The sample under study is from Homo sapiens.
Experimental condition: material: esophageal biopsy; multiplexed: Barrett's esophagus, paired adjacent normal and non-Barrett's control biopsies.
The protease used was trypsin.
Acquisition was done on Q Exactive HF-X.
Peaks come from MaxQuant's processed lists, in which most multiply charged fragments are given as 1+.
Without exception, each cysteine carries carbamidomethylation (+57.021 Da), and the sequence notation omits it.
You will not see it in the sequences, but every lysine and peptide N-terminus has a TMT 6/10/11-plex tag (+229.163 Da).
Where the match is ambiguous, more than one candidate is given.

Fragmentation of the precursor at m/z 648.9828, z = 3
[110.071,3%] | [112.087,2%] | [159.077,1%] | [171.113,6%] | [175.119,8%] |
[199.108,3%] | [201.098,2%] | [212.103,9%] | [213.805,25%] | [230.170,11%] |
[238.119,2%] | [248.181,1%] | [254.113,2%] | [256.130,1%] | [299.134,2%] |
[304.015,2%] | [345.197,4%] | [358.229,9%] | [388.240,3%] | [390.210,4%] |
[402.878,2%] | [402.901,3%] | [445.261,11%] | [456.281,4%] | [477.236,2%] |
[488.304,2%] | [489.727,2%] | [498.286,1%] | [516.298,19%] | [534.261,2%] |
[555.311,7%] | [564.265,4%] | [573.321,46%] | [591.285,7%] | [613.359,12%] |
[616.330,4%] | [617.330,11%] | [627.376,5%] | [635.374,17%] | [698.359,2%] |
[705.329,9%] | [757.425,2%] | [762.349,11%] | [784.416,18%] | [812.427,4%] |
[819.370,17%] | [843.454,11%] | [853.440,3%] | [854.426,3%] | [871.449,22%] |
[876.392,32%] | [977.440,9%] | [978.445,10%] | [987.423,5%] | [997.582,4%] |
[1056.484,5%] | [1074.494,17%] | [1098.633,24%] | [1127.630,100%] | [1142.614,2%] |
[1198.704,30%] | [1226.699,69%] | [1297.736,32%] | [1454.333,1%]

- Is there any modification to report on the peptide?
  Negative.

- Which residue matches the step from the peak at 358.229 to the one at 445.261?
  Between the peaks lies a gap of 87.032, matching serine (S), for which the residue mass is 87.032.

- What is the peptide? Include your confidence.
  QSAGPNSPTGGGGGGGSGGTR
Probability: 99%
Next best: none in contention

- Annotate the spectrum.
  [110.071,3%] unknown | [112.087,2%] imm(R-NH3) | [159.077,1%] unknown | [171.113,6%] unknown | [175.119,8%] y1+ |
[199.108,3%] unknown | [201.098,2%] unknown | [212.103,9%] unknown | [213.805,25%] unknown | [230.170,11%] cleaved tag |
[238.119,2%] internal PTG-H2O | [248.181,1%] unknown | [254.113,2%] unknown | [256.130,1%] internal PTG | [299.134,2%] internal PNS |
[304.015,2%] unknown | [345.197,4%] unknown | [358.229,9%] b1+ | [388.240,3%] unknown | [390.210,4%] y4+ |
[402.878,2%] unknown | [402.901,3%] unknown | [445.261,11%] b2+ | [456.281,4%] unknown | [477.236,2%] unknown |
[488.304,2%] a3+ | [489.727,2%] unknown | [498.286,1%] b3-H2O+ | [516.298,19%] b3+ | [534.261,2%] y6+ |
[555.311,7%] b4-H2O+ | [564.265,4%] unknown | [573.321,46%] b4+ | [591.285,7%] y7+ | [613.359,12%] unknown |
[616.330,4%] unknown | [617.330,11%] unknown | [627.376,5%] unknown | [635.374,17%] unknown | [698.359,2%] unknown |
[705.329,9%] y9+ | [757.425,2%] unknown | [762.349,11%] y10+ | [784.416,18%] b6+ | [812.427,4%] unknown |
[819.370,17%] y11+ | [843.454,11%] a7+ | [853.440,3%] b7-H2O+ | [854.426,3%] b7-NH3+ | [871.449,22%] b7+ |
[876.392,32%] y12+ | [977.440,9%] y13+ | [978.445,10%] y13+ isotope | [987.423,5%] unknown | [997.582,4%] unknown |
[1056.484,5%] y14-H2O+ | [1074.494,17%] y14+ | [1098.633,24%] unknown | [1127.630,100%] unknown | [1142.614,2%] unknown |
[1198.704,30%] unknown | [1226.699,69%] unknown | [1297.736,32%] unknown | [1454.333,1%] unknown

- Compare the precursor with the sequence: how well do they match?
  The calculated value is m/z 648.9822, and the resulting error is +0.9 ppm.

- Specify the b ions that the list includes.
  b1, b2, b3, b4, b6 and b7.